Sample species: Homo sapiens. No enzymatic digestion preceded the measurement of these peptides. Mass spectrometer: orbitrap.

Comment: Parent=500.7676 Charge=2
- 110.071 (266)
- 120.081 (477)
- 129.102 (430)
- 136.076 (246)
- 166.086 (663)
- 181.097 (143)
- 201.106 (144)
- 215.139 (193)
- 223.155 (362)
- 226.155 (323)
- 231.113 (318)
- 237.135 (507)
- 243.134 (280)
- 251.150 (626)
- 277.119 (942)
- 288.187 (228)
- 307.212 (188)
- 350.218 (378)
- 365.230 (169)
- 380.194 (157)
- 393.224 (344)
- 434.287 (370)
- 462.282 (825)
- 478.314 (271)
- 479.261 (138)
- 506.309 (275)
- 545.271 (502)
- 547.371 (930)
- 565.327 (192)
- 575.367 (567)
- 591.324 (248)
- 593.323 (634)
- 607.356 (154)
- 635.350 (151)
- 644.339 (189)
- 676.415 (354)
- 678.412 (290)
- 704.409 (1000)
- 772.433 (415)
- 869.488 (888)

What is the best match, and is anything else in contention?
MPKVHIEF
Estimated probability: 0.99

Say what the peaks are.
110.071 immonium H | 120.081 immonium F | 166.086 y1 | 201.106 a2 | 277.119 y2-18 | 350.218 internal VHI | 365.230 internal KVH | 380.194 internal HIE | 462.282 internal PKVH | 478.314 internal KVHI | 479.261 internal VHIE | 545.271 y4 | 565.327 a5 | 575.367 internal PKVHI | 593.323 b5 | 644.339 y5 | 704.409 internal PKVHIE | 772.433 y6 | 869.488 y7